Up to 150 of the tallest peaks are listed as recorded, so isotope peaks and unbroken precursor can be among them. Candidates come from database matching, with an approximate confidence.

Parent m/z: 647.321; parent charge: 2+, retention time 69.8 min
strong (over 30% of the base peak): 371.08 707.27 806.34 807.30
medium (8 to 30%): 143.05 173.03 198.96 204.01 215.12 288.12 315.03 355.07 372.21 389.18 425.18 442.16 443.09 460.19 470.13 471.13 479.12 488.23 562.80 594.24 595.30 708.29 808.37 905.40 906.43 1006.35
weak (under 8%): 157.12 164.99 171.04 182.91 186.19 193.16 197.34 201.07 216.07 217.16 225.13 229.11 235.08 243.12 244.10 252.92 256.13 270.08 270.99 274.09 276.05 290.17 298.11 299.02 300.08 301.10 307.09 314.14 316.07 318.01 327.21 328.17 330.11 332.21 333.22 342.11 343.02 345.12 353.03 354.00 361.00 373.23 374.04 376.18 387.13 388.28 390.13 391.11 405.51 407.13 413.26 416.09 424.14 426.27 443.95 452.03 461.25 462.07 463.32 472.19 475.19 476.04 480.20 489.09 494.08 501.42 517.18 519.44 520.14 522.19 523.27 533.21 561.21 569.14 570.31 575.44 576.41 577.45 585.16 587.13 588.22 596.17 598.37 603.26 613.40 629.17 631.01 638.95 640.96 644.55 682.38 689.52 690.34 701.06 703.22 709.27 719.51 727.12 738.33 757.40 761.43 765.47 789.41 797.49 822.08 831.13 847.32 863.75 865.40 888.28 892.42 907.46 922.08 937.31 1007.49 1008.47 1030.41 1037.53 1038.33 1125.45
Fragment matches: 173.03: b2, 204.01: y2, 270.08: b3-H2O, 288.12: b3, 315.03: y3-NH3, 332.21: y3, 371.08: b4-H2O, 372.21: b4-H2O 13C, 389.18: b4, 390.13: b4 13C, 460.19: a5, 470.13: b5-H2O, 471.13: b5-H2O 13C, 479.12: y4, 488.23: b5, 489.09: b5 13C, 587.13: b6, 588.22: b6 13C, 594.24: y5, 595.30: y5 13C, 707.27: y6, 708.29: y6 13C, 806.34: y7, 807.30: y7 13C, 905.40: y8, 906.43: y8 13C, 1006.35: y9, 1007.49: y9 13C
Suggested sequence: DGDTVVIDFQGK
Est. probability: 99%
Elemental formula: C56H88N14O21; Theoretical neutral mass: 1292.6248 Da; Matched intensity: 54%; Backbone bonds with an ion: 9 of 11; Protein's organism: Filifactor alocis; Observed mass: 1292.627 Da; Order taken from the database: D1-G2, G11-K12

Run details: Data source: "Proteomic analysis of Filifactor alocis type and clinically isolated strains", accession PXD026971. The sample material stems from Filifactor alocis. Conditions of this sample: material: cells; medium: fastidious anaerobe agar; time: 3 days; extract: tryptic digest (PreOmics iST). Digested with trypsin. These are HCD spectra acquired on Orbitrap Fusion. The fragment scans are low resolution (about ±0.5 m/z).